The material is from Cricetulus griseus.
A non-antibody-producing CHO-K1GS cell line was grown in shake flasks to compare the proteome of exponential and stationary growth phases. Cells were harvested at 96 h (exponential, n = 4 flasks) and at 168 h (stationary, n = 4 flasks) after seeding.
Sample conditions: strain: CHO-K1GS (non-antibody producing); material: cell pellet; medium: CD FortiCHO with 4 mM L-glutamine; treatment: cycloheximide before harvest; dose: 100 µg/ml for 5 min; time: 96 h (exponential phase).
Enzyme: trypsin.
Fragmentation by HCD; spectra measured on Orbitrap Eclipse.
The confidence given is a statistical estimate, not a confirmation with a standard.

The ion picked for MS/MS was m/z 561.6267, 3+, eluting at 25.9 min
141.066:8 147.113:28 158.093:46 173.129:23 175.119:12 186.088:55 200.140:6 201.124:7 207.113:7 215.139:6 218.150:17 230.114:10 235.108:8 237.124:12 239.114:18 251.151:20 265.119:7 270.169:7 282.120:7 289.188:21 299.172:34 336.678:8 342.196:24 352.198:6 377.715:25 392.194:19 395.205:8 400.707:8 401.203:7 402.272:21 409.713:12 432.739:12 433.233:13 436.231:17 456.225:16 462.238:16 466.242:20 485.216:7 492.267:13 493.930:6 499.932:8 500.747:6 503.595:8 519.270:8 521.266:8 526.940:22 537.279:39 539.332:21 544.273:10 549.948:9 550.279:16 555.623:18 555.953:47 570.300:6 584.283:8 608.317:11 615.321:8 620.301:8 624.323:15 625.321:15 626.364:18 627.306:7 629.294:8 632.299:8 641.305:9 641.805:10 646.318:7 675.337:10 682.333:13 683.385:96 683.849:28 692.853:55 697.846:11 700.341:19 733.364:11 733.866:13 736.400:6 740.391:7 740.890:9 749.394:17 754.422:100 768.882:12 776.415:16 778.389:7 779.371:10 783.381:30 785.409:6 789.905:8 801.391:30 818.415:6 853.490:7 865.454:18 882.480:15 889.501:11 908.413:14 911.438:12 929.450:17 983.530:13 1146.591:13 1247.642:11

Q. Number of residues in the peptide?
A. 16 amino acid residues.

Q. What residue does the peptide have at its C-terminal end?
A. K (lysine).

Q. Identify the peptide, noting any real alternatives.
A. NAIHTYTQAGSHLAAK
Match confidence: 99%

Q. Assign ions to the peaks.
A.
147.113 y1
158.093 a2
186.088 b2
200.140 y2-H2O
201.124 y2-NH3
218.150 y2
230.114 int TQ
237.124 int TY-CO
239.114 int HT
251.151 int IH
265.119 int TY
270.169 y5^2+
282.120 int GSH
289.188 y3
299.172 b3
342.196 y7^2+
352.198 int IHT
377.715 y8^2+
392.194 b7-H2O^2+
395.205 int GSHL
401.203 b7^2+
402.272 y4
432.739 y9-H2O^2+
433.233 y9-NH3^2+
436.231 b4
456.225 b8-H2O^2+
462.238 y13^3+
492.267 y10^2+
499.932 y14^3+
500.747 b9^2+
519.270 b5-H2O
537.279 b5
539.332 y5
555.623 p-H2O^3+
555.953 p-NH3^3+
615.321 y12-H2O^2+
624.323 y12^2+
626.364 y6
632.299 b12-H2O^2+
641.305 b12^2+
641.805 b12^2+ 13C
682.333 b6-H2O
683.385 y7
683.849 y13-H2O^2+
692.853 y13^2+
697.846 b13^2+
700.341 b6
733.364 b14^2+
733.866 b14^2+ 13C
740.391 y14-H2O^2+
740.890 y14-H2O^2+ 13C
749.394 y14^2+
754.422 y8
768.882 b15^2+
783.381 b7-H2O
801.391 b7
865.454 y9-NH3
882.480 y9
911.438 b8-H2O
929.450 b8
983.530 y10
1146.591 y11
1247.642 y12